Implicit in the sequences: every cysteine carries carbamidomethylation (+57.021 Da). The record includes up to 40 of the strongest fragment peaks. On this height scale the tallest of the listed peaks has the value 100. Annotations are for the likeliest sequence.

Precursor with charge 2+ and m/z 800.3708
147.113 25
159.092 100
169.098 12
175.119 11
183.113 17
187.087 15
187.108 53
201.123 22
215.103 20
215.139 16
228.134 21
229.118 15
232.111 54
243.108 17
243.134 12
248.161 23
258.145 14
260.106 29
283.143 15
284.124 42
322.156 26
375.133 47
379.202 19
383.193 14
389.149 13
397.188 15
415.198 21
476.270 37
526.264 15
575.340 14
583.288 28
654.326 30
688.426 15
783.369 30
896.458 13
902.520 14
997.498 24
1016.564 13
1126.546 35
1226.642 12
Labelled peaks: 147.113 = y_1, 187.108 = a_2, 215.103 = b_2, 248.161 = y_2, 375.133 = b_3, 379.202 = y_3, 389.149 = internal CVE, 526.264 = y_4, 583.288 = y_5, 654.326 = y_6, 783.369 = y_7, 896.458 = y_8, 997.498 = y_9, 1126.546 = y_10
Top candidate: DVCVETIEAGFMTK [99%]
Calculated monoisotopic mass: 1598.7320 Da | Error: -3.1 ppm | From protein: isocitrate dehydrogenase (NADP(+)) (IDH1, A0A9L0TM63) | Position in protein: 588-601 | Observed mass: 1598.727 Da

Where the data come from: The analysed material came from Equus caballus. Proteins were proteolysed with trypsin. Spectra were acquired by HCD fragmentation.